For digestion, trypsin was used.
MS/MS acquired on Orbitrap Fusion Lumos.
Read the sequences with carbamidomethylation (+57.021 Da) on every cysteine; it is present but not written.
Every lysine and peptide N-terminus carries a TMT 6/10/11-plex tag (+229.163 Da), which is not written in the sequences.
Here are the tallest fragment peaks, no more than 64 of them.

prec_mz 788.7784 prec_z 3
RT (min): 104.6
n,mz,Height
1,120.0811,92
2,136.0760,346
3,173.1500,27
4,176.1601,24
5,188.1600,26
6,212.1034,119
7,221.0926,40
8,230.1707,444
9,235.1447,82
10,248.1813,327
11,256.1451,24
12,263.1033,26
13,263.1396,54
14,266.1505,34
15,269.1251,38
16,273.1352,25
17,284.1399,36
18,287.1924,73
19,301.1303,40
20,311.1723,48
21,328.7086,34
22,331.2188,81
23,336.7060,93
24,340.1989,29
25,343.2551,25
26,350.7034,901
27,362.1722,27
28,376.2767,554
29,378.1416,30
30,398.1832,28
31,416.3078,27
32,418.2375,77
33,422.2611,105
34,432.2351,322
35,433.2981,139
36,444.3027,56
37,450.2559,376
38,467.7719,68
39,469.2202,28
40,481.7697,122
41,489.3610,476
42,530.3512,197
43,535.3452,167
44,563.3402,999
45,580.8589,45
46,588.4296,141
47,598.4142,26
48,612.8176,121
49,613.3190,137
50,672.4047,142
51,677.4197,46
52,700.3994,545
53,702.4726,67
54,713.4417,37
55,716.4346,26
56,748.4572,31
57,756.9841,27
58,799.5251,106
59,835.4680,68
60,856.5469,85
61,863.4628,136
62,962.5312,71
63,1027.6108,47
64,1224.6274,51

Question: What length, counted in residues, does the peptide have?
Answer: It contains 17 residues.

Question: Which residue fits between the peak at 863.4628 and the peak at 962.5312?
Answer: For a gap of 99.0684, the match is valine (V), with residue mass 99.0684.

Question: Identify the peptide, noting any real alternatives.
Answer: GYIHYVFDLGNGPNVIK (almost certain, 99%)

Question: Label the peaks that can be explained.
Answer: 376.2767 -> y1 | 489.3610 -> y2 | 588.4296 -> y3 | 702.4726 -> y4 | 799.5251 -> y5 | 856.5469 -> y6 | 1027.6108 -> y8 | 287.1924 -> b1 | 450.2559 -> b2 | 563.3402 -> b3 | 700.3994 -> b4 | 350.7034 -> b4^2 | 863.4628 -> b5 | 432.2351 -> b5^2 | 962.5312 -> b6 | 481.7697 -> b6^2 | 1224.6274 -> b8 | 612.8176 -> b8^2 | 422.2611 -> a2 | 535.3452 -> a3 | 672.4047 -> a4 | 835.4680 -> a5 | 212.1034 -> internal PN | 235.1447 -> internal YV-28 | 263.1033 -> internal FD | 263.1396 -> internal YV | 269.1251 -> internal NGP | 273.1352 -> internal HY-28 | 301.1303 -> internal HY | 311.1723 -> internal PNV | 362.1722 -> internal VFD | 120.0811 -> immonium F | 136.0760 -> immonium Y | 230.1707 -> cleaved tag | 613.3190 -> b8^2 13C